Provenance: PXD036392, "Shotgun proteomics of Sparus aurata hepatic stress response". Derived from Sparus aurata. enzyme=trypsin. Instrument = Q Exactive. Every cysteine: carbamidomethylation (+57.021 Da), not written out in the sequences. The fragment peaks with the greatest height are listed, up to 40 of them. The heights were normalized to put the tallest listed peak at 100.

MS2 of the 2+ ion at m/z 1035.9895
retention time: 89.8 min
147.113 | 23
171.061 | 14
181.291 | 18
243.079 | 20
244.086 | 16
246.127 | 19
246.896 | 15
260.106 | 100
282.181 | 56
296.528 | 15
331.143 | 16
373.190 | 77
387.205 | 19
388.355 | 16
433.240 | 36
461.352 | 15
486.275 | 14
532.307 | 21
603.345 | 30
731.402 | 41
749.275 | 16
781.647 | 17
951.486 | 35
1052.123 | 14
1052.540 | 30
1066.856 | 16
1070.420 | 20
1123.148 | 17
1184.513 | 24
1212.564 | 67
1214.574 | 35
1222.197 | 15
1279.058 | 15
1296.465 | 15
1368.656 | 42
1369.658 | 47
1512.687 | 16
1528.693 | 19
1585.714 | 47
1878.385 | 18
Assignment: VCLLGCGVCTGYGAAVNTAK
Estimated confidence: 99%
Alternatives: none in contention
Mods: only the fixed ones
Elemental formula: C86H143N25O28S3
Calculated monoisotopic mass: 2069.9697 Da
Bonds covered: 13 of 19
Neutral mass: 2069.964 Da
Peak labels: y1 147.113, y4 433.240, y5 532.307, y6 603.345, y8 731.402, y10 951.486, y11 1052.540, y12 1212.564, y14 1368.656, y15 1528.693, y16 1585.714, b2 260.106, b3 373.190, b4 486.275, int(LGC) 331.143, int(CLL) 387.205, y14 isotope 1369.658